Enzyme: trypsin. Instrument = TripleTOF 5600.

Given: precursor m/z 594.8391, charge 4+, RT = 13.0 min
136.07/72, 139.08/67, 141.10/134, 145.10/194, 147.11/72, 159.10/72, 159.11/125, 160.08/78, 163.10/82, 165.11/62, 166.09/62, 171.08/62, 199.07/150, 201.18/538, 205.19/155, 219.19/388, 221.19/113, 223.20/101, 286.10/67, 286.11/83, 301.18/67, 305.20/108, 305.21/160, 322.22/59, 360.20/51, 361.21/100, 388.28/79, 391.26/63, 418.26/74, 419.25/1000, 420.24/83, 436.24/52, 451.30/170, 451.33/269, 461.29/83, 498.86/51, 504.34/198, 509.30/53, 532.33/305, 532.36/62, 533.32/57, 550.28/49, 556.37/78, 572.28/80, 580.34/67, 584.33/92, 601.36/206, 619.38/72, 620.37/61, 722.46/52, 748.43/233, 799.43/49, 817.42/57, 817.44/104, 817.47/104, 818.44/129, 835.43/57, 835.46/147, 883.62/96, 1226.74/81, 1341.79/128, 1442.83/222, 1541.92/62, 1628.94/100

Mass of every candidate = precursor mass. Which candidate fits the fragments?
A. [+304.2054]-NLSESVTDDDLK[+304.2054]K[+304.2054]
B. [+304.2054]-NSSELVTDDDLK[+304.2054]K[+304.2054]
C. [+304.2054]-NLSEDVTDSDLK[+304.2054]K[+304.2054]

A fits best. The b and y ions that match come to 14 for A, 10 for B and 9 for C.

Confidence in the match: confident, 99%
Interpreted peaks: a1 (391.26) | b1 (419.25) | y1 (451.33) | y3++ (498.86) | a2 (504.34) | b2 (532.33) | y4++ (556.37) | b3-H2O (601.36) | b3 (619.38) | b4 (748.43) | b5-H2O (817.44) | b5 (835.46) | y2 (883.62) | y5 (1226.74) | y6 (1341.79) | y7 (1442.83) | y8 (1541.92) | y9 (1628.94)